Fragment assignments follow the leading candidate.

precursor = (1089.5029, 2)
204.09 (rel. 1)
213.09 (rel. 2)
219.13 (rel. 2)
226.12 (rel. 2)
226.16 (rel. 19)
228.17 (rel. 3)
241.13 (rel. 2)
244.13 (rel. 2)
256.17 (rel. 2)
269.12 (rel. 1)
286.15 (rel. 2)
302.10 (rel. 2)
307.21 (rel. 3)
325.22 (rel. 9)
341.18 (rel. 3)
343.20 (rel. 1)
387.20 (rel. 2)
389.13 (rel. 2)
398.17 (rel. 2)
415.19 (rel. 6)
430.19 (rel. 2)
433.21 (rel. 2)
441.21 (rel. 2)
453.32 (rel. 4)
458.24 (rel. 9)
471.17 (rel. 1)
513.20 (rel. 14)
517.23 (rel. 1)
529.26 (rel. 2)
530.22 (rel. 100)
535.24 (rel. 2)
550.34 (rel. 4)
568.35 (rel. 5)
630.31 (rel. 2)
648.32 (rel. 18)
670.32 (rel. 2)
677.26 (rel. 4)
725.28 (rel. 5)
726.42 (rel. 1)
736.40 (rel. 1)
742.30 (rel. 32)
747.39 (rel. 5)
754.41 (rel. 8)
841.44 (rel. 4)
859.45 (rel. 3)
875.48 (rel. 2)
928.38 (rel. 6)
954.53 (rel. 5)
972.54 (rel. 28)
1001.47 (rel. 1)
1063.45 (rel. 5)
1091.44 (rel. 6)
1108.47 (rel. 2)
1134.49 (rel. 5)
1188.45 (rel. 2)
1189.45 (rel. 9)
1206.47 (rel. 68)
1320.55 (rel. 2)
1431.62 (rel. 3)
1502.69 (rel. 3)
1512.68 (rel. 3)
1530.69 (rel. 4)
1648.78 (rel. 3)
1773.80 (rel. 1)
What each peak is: internal DP = 213.09, y2 = 219.13, internal PK = 226.16, internal KV = 228.17, internal KD = 244.13, b2-NH3 = 269.12, b2 = 286.15, internal DGE = 302.10, internal PKV = 325.22, internal DPK = 341.18, internal VKD = 343.20, a3 = 387.20, internal DGES = 389.13, b3-NH3 = 398.17, b3 = 415.19, internal KDGE = 430.19, internal PKVK = 453.32, internal EEDP = 471.17, b4-NH3 = 513.20, b4 = 530.22, internal PKVKD = 568.35, y6-H2O = 630.31, y6 = 648.32, internal PDWYD = 677.26, b6-NH3 = 725.28, b6 = 742.30, y7 = 747.39, y8 = 875.48, b7 = 928.38, y9-H2O = 954.53, y9 = 972.54, a8 = 1063.45, b8 = 1091.44, b9-H2O = 1188.45, b9-NH3 = 1189.45, b9 = 1206.47, b11 = 1431.62, a12 = 1502.69, b12-H2O = 1512.68, b12 = 1530.69, y14 = 1648.78, b14 = 1773.80
Proposed peptide: REEDPDWYDPKVKDGESL
ID confidence: very strong, 99%
Could also be: -
Modifications: none | Molecular formula: C95H140N24O35 | Monoisotopic mass: 2176.9913 Da | Mass error: -0.0 ppm | Organism: Caenorhabditis elegans

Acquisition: The sample comes from Caenorhabditis elegans. Conditions of this sample: strain: syp-4::ha(ie29); gfp::cosa-1(meIs8); genotype: HA-tagged SYP-4, GFP-tagged COSA-1; material: meiotic nuclei from germline; time: young adult (48 hours after L1); medium: peptone-enriched nematode growth medium with E. coli OP50; treatment: bait: anti-HA antibody (SYP-4::HA); extract: anti-HA immunoprecipitation, in-gel digestion. Proteolytic enzyme: chymotrypsin.